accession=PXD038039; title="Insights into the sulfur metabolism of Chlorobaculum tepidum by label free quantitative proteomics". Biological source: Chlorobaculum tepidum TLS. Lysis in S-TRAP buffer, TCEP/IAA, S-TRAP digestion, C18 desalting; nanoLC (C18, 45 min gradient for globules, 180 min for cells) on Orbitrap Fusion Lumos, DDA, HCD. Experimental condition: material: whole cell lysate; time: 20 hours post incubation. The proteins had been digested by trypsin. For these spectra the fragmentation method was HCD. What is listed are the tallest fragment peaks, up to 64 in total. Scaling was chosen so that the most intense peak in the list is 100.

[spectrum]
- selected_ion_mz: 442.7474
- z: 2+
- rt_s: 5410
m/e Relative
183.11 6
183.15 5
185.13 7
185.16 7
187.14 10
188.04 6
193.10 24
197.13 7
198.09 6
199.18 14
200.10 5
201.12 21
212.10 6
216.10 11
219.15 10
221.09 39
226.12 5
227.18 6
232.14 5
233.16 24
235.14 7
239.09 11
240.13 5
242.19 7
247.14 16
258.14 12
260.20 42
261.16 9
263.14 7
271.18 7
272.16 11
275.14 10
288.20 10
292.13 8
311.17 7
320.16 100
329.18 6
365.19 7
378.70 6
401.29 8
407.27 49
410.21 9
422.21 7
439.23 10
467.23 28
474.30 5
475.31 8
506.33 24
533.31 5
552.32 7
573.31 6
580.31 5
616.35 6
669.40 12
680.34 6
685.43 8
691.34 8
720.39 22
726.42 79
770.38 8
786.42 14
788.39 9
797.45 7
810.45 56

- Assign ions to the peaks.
    260.20 y(2)+ +IK
  407.27 y(3)+ +F
  506.33 y(4)+ +V
  669.40 y(5)+ +Y
  726.42 y(6)+ +G
  797.45 y(7)+ +A
  216.10 b(3)+ +SAG
  242.19 y(2)-H2O+
  198.09 b(3)-H2O+
  292.13 internal AGY
  320.16 internal GYV
  410.21 internal YVF
  467.23 internal GYVF

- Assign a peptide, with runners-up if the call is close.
  SAGYVFIK
Estimated confidence: 99%

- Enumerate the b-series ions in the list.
  b3.

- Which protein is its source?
  1-acyl-sn-glycerol-3-phosphate acyltransferase (plsC, Q8KAW5), residues 112 to 119.